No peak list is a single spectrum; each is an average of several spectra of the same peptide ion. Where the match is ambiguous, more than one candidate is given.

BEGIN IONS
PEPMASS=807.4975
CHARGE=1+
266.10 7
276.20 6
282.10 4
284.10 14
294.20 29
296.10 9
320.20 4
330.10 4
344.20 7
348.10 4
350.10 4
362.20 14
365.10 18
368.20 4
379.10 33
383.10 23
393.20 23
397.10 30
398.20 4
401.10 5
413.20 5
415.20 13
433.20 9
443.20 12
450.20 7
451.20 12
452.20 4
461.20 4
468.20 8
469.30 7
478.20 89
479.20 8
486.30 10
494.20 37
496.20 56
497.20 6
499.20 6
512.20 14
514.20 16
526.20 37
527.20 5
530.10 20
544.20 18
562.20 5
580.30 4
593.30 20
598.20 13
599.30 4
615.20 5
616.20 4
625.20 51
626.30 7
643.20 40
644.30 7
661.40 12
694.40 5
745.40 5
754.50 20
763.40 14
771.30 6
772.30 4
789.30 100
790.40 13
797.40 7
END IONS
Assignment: LTVTVFK [very strong, 99%]
PTMs: none
Elemental formula: C39H66N8O10
Calculated monoisotopic mass: 806.4902 Da
Intensity explained: 41%
Bonds covered: 5 of 6
Annotated peaks:
  294.20 y2
  393.20 y3
  397.10 b4-H2O
  398.20 b4-H2O iso1
  415.20 b4
  486.30 a5
  494.20 y4
  496.20 b5-H2O
  497.20 b5-H2O iso1
  514.20 b5
  593.30 y5
  643.20 b6-H2O
  644.30 b6-H2O iso1
  661.40 b6
  789.30 p-H2O

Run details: The sample is from Escherichia coli. The data were collected using CID fragmentation. Fragment tolerance: 0.5 m/z.